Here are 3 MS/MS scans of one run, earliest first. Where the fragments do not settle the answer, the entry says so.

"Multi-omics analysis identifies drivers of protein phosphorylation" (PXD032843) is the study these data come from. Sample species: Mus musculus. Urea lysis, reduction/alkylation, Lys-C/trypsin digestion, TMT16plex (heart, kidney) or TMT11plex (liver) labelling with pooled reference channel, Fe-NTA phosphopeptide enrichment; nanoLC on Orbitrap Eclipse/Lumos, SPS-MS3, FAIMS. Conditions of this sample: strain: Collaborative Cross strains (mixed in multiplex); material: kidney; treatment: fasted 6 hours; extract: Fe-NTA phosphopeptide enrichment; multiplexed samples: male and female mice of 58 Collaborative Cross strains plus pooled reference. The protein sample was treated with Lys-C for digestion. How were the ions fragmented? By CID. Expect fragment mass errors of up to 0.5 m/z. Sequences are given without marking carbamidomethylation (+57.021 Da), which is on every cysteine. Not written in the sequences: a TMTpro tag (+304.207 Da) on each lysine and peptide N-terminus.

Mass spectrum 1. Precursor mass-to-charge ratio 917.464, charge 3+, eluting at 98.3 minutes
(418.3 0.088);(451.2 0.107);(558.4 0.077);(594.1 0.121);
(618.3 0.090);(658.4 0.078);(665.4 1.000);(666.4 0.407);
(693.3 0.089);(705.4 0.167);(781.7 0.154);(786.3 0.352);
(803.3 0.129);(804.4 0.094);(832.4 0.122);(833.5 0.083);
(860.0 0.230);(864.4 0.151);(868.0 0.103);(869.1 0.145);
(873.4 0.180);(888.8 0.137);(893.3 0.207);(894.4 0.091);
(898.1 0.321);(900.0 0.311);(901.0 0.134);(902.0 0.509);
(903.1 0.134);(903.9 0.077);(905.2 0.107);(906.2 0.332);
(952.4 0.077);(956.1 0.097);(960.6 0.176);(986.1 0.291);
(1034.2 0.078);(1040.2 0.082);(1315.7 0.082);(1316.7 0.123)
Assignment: LSLSPISLAESWENSS[Phospho]PPPQAR [moderate] or LSLSPISLAESWENS[Phospho]SPPPQAR [very low]
These differ only in where the modification sits.
Precursor neutral mass: 2749.370 Da
Peak identities for the leading candidate: y6 665.4, y7 +S[Phospho] 832.4, b1 +L 418.3, b3 +SL 618.3, b4 +S 705.4, b8^2+ 558.4, b10 +AE 1315.7, b10^2+ 658.4, b13^2+ +SWE 860.0, b12-H2O^2+ 786.3, y6 13C 666.4, y7 13C 833.5

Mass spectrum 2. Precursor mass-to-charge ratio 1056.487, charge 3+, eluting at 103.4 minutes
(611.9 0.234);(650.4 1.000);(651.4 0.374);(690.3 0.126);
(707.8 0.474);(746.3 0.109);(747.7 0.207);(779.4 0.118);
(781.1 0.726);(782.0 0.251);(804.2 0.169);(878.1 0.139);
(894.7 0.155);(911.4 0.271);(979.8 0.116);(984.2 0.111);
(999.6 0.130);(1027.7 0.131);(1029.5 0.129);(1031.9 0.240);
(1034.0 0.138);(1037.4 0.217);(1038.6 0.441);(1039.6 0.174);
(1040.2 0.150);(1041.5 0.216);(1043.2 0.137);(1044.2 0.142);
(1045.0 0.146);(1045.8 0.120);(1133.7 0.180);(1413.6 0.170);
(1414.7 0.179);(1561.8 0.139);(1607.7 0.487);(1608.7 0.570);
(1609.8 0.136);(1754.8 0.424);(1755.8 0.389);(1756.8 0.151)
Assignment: TS[Phospho]FDQDSDVDIFPSDFTSEPPALPR [low] or TSFDQDS[Phospho]DVDIFPSDFTSEPPALPR [very low] or T[Phospho]SFDQDSDVDIFPSDFTSEPPALPR [very low]
These differ only in where the modification sits.
Precursor neutral mass: 3166.439 Da
Peak identities for the leading candidate: y6 650.4, y7 +E 779.4, y13 1413.6, y13^2+ 707.8, y14^2+ +F 781.1, b9^2+ 690.3, b11 +DI 1607.7, b12 +F 1754.8, b12^2+ 878.1, b15^2+ +PSD 1027.7, y6 13C 651.4, y13 13C 1414.7, b11 13C 1608.7, b12 13C 1755.8

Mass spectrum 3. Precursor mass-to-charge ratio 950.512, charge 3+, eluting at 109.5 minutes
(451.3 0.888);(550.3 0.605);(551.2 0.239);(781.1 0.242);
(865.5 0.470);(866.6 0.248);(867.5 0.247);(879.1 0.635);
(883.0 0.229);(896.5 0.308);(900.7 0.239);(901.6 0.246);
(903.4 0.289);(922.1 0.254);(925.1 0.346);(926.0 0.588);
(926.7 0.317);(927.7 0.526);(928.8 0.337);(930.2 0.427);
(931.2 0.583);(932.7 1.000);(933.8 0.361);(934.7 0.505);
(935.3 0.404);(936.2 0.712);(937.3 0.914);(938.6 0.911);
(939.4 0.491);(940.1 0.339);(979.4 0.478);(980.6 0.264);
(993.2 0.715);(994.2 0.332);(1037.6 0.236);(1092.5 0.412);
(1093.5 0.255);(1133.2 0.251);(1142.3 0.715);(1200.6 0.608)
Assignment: TPESFLGPSASS[Phospho]LVNLDSLVK [very low] or TPES[Phospho]FLGPSASSLVNLDSLVK [very low] or TPESFLGPSAS[Phospho]SLVNLDSLVK [very low] or TPESFLGPS[Phospho]ASSLVNLDSLVK [very low]
These differ only in where the modification sits.
Precursor neutral mass: 2848.514 Da
Peak identities for the leading candidate: y1 +K 451.3, y2 +V 550.3, y5 +DSL 865.5, y7 +NL 1092.5, b6 979.4, b16^2+ 993.2, b20^2+ 1200.6, b13-H3PO4^2+ 781.1, y15^2+ or b15^2+ 936.2, y2 13C 551.2, y5 13C 866.6, b6 13C 980.6, y7 13C 1093.5